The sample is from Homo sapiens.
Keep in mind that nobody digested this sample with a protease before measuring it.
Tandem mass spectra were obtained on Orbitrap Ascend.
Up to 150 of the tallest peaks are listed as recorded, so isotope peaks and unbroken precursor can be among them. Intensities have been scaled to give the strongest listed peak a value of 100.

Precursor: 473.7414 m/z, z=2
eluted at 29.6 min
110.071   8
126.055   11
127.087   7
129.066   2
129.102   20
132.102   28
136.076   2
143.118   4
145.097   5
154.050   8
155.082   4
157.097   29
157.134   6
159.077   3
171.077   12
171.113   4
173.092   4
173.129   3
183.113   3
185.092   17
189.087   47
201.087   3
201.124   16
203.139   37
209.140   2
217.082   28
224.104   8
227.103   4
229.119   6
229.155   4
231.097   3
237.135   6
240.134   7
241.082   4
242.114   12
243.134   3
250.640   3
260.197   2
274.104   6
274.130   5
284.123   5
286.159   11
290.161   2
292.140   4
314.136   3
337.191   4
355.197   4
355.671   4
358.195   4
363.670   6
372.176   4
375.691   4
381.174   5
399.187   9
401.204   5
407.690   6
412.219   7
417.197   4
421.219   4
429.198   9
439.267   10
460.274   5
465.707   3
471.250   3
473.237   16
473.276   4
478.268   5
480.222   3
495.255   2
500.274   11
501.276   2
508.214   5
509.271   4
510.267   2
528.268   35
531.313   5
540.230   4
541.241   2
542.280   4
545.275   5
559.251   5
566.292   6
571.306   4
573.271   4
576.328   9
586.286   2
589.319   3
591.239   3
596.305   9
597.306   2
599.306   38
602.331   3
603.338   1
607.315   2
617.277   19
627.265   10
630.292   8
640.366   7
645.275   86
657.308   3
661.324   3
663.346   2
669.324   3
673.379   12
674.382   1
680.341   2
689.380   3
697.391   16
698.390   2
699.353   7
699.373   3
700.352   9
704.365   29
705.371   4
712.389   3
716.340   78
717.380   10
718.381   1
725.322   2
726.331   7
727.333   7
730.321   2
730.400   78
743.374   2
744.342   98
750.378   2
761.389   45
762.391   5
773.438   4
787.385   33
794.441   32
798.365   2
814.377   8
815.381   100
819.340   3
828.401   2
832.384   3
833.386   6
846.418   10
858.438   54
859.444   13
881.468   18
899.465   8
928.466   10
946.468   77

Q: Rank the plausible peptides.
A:
#1 SEGPHHVAL (prob. 0.99)

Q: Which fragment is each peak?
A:
mz,ion
110.071,immonium H
132.102,y1+
189.087,a2+
203.139,y2+
217.082,b2+
274.104,b3+
284.123,int EGP
292.140,int GPH
314.136,b6-H2O++
337.191,y6++
363.670,b7-H2O++
372.176,int PHH
399.187,b8-H2O++
421.219,y8-H2O++
429.198,int GPHH
439.267,y4+
471.250,int PHHV
480.222,a5+
508.214,b5+
542.280,int PHHVA
576.328,y5+
617.277,a6+
627.265,b6-H2O+
645.275,b6+
673.379,y6+
674.382,y6+ 13C
726.331,b7-H2O+
727.333,b7-H2O+ 13C
730.400,y7+
744.342,b7+
787.385,a8+
815.381,b8+
Probable co-eluting peptide: SPGPEKM[Oxidation]AL (2+), giving b2+ 185.092, b3+ 242.114, y4+ 478.268, b6+ 596.305, y5+ 607.315, y6+ 704.365, y7+ 761.389, b8+ 814.377, y8+ 858.438